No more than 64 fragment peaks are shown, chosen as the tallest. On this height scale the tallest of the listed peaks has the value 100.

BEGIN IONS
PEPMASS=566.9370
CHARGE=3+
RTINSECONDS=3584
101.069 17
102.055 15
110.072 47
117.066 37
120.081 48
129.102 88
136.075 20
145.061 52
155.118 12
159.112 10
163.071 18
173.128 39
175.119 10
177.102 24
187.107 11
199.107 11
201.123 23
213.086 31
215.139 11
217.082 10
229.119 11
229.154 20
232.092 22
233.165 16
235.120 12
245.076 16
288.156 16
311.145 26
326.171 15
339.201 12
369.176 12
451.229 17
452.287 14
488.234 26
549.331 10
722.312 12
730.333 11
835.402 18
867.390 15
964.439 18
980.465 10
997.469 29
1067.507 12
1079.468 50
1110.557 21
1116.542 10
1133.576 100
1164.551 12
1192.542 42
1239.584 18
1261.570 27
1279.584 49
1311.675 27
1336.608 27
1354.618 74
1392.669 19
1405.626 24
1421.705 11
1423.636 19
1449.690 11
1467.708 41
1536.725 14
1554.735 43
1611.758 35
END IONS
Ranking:
1. SGSLDELSERHPDLSG (confidence 99%)
Theoretical neutral mass: 1697.7857 Da | Precursor mass error: +2.1 ppm | Bond coverage: 10 of 15 | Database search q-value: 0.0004 | Neutral mass: 1697.789 Da | Order taken from the database: S8-H11, P12-D13, S15-G16
Peak annotations:
1354.618	y12
145.061	b2
110.072	imm. H
1554.735	y14
1467.708	y13
117.066	a2
1611.758	y15
997.469	y9
1336.608	y12-H2O
488.234	y5
1405.626	b13-H2O
232.092	b3
1110.557	y10
1423.636	b13
163.071	y2
1239.584	y11
102.055	imm. E
326.171	int. PDL
1536.725	b14
1449.690	y13-H2O

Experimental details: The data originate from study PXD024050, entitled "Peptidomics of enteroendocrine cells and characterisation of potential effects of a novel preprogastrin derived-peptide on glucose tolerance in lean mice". Derived from Mus musculus. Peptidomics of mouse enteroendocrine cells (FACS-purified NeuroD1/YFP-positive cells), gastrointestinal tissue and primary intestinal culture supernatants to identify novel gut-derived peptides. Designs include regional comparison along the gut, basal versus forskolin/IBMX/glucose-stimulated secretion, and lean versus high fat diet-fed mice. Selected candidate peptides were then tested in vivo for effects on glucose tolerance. No protease digestion was performed before the peptides were measured. Spectrometer: Q Exactive.